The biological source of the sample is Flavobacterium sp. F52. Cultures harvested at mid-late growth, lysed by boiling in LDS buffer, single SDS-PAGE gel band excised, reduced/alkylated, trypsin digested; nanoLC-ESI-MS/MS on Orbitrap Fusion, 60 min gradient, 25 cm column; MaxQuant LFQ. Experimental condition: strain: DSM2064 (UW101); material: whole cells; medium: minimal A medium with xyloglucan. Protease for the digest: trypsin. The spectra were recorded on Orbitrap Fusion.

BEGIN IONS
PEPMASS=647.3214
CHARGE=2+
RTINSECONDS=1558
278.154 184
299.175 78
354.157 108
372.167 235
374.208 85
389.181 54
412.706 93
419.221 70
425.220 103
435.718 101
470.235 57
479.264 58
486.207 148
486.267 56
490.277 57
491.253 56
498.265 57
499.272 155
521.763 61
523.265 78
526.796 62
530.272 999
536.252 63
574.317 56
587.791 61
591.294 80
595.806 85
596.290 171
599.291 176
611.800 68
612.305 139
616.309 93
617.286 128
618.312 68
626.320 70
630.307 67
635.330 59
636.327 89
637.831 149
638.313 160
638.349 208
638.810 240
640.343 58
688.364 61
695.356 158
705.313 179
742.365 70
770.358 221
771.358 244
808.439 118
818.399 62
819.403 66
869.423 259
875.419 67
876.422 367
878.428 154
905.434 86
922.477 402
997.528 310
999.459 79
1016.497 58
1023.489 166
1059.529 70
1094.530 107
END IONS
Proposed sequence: AYHNLGNVFMK
Reliability: very strong
Competing matches: none in contention
Formula: C59H88N16O15S
Theoretical neutral mass: 1292.6336 Da
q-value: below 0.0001
Fragment matches: y2+ at 278.154, b3-H2O+ at 354.157, b3+ at 372.167, y3+ at 425.220, b4+ at 486.207, y9-NH3++ at 521.763, y9++ at 530.272, b5+ at 599.291, y10++ at 611.800, parent-H2O++ at 638.313, parent-NH3++ at 638.810, y6+ at 695.356, a7+ at 742.365, b7+ at 770.358, y7+ at 808.439, b8+ at 869.423, y8+ at 922.477, b9-NH3+ at 999.459, b9+ at 1016.497, y9+ at 1059.529